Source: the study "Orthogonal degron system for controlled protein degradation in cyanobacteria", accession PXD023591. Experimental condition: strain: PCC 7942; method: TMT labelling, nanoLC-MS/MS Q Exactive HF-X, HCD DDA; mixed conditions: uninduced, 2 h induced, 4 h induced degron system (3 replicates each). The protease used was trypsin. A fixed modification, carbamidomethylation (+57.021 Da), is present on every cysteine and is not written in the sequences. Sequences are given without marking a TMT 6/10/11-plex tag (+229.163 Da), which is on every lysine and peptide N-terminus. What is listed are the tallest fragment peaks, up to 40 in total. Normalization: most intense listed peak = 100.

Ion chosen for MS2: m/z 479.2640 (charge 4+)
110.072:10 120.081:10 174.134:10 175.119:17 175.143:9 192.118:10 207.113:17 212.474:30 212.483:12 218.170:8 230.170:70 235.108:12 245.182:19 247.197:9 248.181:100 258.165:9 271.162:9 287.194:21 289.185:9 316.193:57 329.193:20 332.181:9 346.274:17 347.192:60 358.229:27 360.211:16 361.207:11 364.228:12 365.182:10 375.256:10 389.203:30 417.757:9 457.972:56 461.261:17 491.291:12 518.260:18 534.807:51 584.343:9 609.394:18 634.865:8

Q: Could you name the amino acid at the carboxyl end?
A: R = arginine.

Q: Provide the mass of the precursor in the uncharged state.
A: 1913.027 Da. Working: subtract the proton mass 1.00728 from the m/z, then multiply by 4.

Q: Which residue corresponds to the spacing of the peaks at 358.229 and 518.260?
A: Measured gap 160.031 versus residue mass 160.031: a match to cysteine (C) with carbamidomethylation.

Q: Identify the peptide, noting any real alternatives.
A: QCQTVSFIVHRPGR
Conf.: firm

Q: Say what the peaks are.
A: 230.170 cleaved tag; 534.807 y9++; 358.229 b1; 329.193 y3; 518.260 b2; 175.119 y1; 491.291 y8++; 120.081 Imm-F; 110.072 Imm-H; 417.757 y7++; 584.343 y10++; 634.865 y11++